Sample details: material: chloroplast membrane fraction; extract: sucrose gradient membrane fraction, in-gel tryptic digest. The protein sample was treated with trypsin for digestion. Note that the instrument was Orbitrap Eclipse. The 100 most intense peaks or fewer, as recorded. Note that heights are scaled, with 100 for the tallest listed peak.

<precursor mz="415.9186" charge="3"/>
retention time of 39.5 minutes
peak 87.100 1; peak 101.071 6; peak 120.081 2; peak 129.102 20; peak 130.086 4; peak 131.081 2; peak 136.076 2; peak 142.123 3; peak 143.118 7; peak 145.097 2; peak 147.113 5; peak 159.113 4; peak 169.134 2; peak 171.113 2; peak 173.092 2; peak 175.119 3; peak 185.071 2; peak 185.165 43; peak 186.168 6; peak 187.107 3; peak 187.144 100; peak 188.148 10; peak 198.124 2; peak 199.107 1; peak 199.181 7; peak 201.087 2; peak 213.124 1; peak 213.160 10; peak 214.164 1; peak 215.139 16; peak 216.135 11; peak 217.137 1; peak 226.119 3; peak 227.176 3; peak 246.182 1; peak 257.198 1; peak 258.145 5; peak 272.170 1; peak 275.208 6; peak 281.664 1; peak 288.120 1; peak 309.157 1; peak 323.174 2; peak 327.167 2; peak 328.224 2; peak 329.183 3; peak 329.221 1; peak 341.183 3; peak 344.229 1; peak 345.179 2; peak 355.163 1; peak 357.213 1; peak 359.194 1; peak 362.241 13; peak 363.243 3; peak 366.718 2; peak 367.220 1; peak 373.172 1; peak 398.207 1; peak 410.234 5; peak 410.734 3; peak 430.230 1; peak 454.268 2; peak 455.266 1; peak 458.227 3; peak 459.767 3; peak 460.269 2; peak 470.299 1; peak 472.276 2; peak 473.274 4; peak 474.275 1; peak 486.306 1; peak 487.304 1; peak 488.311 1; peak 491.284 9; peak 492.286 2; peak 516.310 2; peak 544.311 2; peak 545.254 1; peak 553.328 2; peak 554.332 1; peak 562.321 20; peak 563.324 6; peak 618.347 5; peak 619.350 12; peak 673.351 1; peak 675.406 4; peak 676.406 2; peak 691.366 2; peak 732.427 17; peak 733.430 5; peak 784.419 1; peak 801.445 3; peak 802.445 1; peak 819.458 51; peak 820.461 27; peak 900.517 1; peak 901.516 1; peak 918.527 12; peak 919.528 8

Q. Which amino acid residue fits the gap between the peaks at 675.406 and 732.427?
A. Observed 57.021, residue mass 57.021, matched to glycine (G).

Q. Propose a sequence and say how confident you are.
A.
* TLIVSGLAESKK (confidence 0.99)

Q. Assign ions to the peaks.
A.
m/z 129.102: y1-H2O+
m/z 130.086: y1-NH3+
m/z 143.118: internal GL-CO
m/z 147.113: y1+
m/z 159.113: internal VS-CO
m/z 171.113: internal GL
m/z 173.092: internal AE-CO
m/z 185.165: internal IV-CO
m/z 186.168: internal IV-CO M+1
m/z 187.107: internal VS
m/z 187.144: a2+
m/z 188.148: a2+ M+1
m/z 198.124: internal SK-H2O
m/z 199.181: internal LI-CO
m/z 201.087: internal AE
m/z 213.160: internal IV
m/z 214.164: internal IV M+1
m/z 215.139: b2+
m/z 216.135: internal SK
m/z 217.137: internal SK M+1
m/z 227.176: internal LI
m/z 257.198: y2-H2O+
m/z 258.145: internal SGL
m/z 275.208: y2+
m/z 281.664: y5++
m/z 288.120: internal AES
m/z 327.167: internal ESK-H2O
m/z 328.224: b3+
m/z 329.183: internal SGLA
m/z 344.229: y3-H2O+
m/z 345.179: internal ESK
m/z 357.213: internal IVSG
m/z 362.241: y3+
m/z 363.243: y3+ M+1
m/z 366.718: y7++
m/z 367.220: y7++ M+1
m/z 410.234: y8++
m/z 410.734: y8++ M+1
m/z 459.767: y9++
m/z 460.269: y9++ M+1
m/z 473.274: y4-H2O+
m/z 474.275: y4-H2O+ M+1
m/z 491.284: y4+
m/z 492.286: y4+ M+1
m/z 516.310: y10++
m/z 544.311: y5-H2O+
m/z 562.321: y5+
m/z 563.324: y5+ M+1
m/z 675.406: y6+
m/z 676.406: y6+ M+1
m/z 732.427: y7+
m/z 733.430: y7+ M+1
m/z 801.445: y8-H2O+
m/z 802.445: y8-H2O+ M+1
m/z 819.458: y8+
m/z 820.461: y8+ M+1
m/z 900.517: y9-H2O+
m/z 901.516: y9-H2O+ M+1
m/z 918.527: y9+
m/z 919.528: y9+ M+1